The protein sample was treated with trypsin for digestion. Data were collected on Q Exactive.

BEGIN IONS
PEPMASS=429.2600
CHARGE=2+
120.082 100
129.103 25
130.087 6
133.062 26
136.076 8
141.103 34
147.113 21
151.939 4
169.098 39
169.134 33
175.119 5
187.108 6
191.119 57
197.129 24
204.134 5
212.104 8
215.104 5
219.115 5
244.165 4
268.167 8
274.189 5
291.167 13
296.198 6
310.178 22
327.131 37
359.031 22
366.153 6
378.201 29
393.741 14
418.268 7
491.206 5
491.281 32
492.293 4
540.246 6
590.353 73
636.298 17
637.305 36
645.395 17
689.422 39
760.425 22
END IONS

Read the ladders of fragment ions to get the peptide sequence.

Given a precursor m/z of 429.2600 and a charge of 2+, the neutral mass equals 856.505 Da.

y series read C-terminus first; origin at water plus a proton (19.018):
y1 147.113: +128.095 = K
y2 204.134: +57.021 = G
y3 291.167: +87.033 = S
y4 378.201: +87.034 = S
y5 491.281: +113.080 = L/I
y6 590.353: +99.072 = V
y7 689.422: +99.069 = V
What remains between the final y ion and the whole peptide (MH+)? 168.09 = a gap (could be A + P, in either order)

b series, read from the N-terminus, starting from a proton (1.007):
b2 169.098: +168.091 = a gap (could be A + P, in either order)
b3 268.167: +99.069 = V

What the steps support is <gap 168.091>VVLSSGK; they leave the rest open. I and L are not distinguished.

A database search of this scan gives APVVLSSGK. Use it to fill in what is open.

168.091 = AP (calculated 168.090)
The peptide's calculated mass is 856.502 Da.

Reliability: 99%
Labelled peaks: y1-H2O 129.103, y1-NH3 130.087, a2 141.103, y1 147.113, b2 169.098, y2-NH3 187.108, y2 204.134, b3 268.167, y3 291.167, int(PVV) 296.198, y4 378.201, y8++ 393.741, y5 491.281, y6 590.353, y7 689.422